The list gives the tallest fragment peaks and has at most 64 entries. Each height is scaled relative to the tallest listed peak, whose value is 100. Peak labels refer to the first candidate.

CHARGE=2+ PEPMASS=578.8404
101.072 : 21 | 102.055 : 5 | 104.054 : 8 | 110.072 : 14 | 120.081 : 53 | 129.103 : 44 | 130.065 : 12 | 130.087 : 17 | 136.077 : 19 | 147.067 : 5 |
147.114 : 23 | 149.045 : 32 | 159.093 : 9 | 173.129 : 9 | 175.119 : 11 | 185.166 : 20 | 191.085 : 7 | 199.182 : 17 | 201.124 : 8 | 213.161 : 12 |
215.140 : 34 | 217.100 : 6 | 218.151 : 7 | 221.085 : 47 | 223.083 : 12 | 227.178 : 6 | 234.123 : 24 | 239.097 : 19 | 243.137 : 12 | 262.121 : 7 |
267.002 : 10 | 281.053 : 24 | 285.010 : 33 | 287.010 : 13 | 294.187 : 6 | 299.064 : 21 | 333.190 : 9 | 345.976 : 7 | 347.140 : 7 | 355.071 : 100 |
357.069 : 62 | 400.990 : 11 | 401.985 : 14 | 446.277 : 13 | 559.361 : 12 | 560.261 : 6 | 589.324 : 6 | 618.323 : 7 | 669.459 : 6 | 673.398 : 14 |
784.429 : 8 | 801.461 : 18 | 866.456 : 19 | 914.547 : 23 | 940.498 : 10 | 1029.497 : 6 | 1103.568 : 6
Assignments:
175.12,y1
333.19,y3
446.28,y4
559.36,y5
673.40,y6
801.46,y7
914.55,y8
243.14,b2
784.43,y7-NH3
102.06,a1
215.14,a2
101.07,immonium Q
Call: EILQNIISAR
Assignment confidence: very high
Elemental formula: C50H89N15O16
Monoisotopic mass: 1155.6612 Da
Precursor error: +4.4 ppm
Intensity explained: 18%
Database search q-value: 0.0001
Source protein: Large ribosomal subunit protein uL1m (MRPL1, Q04599)
Stretches of unproven order: E1-I2, S8-A9

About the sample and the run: The biological source of the sample is Saccharomyces cerevisiae. Sample conditions: material: mitochondria; genotype: wild type; method: Orbitrap Exploris 480, DDA positive mode. Cleaved with trypsin. These are HCD spectra.